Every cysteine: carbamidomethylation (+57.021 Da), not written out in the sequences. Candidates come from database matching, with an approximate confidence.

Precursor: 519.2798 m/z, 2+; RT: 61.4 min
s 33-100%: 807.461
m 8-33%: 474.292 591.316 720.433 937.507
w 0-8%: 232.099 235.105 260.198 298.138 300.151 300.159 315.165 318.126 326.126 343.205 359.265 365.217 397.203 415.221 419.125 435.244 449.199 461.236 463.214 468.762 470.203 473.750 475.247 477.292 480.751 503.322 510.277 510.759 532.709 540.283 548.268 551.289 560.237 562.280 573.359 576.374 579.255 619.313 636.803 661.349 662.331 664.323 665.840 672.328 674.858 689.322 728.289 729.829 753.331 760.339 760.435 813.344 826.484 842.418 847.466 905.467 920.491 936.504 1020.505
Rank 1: TESFVDVLK (confidence 99%)
Mods: none
Formula: C47H76N10O16
Calculated mass: 1036.5441 Da
Backbone bonds with an ion: 7 of 8
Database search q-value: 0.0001
Measured neutral mass: 1036.545 Da
Peaks accounted for:
y(7)	807.461
y(6)	720.433
y(4)	474.292
int SFVD	449.199
y(8)	936.504
p-H2O(2+)	510.277
p-NH3(2+)	510.759
y(5)	573.359
int SF	235.105
y(3)	359.265
b(7)-H2O	760.339
y(8)(2+)	468.762
b(3)	318.126
int FVDV	461.236
y(2)	260.198

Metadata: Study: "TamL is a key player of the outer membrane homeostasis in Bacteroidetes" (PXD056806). Organism of origin: Flavobacterium johnsoniae. Experimental condition: medium: CYE medium. The protease used was trypsin. The instrument used was timsTOF Pro.